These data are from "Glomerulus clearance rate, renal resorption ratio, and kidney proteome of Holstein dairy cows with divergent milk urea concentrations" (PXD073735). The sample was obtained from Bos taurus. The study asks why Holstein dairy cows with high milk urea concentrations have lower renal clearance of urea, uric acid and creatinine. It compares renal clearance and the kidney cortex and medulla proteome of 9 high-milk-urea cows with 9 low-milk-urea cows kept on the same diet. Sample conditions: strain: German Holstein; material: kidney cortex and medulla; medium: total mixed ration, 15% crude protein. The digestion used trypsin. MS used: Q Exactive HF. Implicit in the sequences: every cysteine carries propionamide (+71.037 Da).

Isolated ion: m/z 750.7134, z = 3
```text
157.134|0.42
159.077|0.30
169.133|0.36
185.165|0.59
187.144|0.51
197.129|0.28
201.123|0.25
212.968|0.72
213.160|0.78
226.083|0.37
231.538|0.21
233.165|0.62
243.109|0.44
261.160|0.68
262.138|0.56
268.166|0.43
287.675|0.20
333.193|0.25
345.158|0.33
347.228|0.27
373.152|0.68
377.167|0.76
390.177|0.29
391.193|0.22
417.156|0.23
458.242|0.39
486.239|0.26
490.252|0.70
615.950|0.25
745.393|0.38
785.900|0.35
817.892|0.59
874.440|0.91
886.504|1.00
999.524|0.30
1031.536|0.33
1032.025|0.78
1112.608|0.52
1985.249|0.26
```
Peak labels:
- 347.228: y(3) +SIK
- 886.504: y(8)
- 817.892: y(14)++
- 874.440: y(15)++ +L
- 243.109: b(2) +QN
- 390.177: b(3) +F
- 785.900: y(14)-CH4SO++
- 226.083: b(2)-NH3
- 373.152: b(3)-NH3
- 486.239: b(4)-NH3
- 745.393: b(6)-H2O
Candidate: QNFLLFDM(+15.99)TTHPLTNNSIK (probable)
Formula: C100H156N26O31S | Precursor error: +1.5 ppm | Matched intensity: 31% | Cleavages seen: 6 of 18